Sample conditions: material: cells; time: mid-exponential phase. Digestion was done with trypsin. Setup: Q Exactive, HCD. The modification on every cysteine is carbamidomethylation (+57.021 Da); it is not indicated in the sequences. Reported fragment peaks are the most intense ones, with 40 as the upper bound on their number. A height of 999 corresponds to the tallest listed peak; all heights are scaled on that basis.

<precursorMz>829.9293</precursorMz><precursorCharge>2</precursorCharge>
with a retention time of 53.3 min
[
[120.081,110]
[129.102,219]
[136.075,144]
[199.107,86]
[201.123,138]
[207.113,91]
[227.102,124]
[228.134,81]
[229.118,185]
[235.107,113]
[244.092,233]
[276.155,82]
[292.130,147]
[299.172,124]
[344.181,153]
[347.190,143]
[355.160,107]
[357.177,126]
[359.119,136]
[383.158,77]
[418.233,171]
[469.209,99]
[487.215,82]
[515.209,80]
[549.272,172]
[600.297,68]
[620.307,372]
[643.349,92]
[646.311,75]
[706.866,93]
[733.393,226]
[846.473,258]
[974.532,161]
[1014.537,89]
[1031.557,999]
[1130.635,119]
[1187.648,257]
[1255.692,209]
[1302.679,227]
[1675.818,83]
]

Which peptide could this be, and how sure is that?
LDQDGVGQLIAMAAEK
Certainty: 0.99

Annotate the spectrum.
- y(1)-H2O, 129.102
- a(2), 201.123
- b(2), 229.118
- internal DQ, 244.092
- y(2), 276.155
- internal GQL, 299.172
- y(3), 347.190
- b(3), 357.177
- internal DQD, 359.119
- y(4), 418.233
- y(5), 549.272
- y(6), 620.307
- y(14)-H2O++, 706.866
- y(7), 733.393
- y(8), 846.473
- y(9), 974.532
- y(10)-NH3, 1014.537
- y(10), 1031.557
- y(11), 1130.635
- y(12), 1187.648
- y(13), 1302.679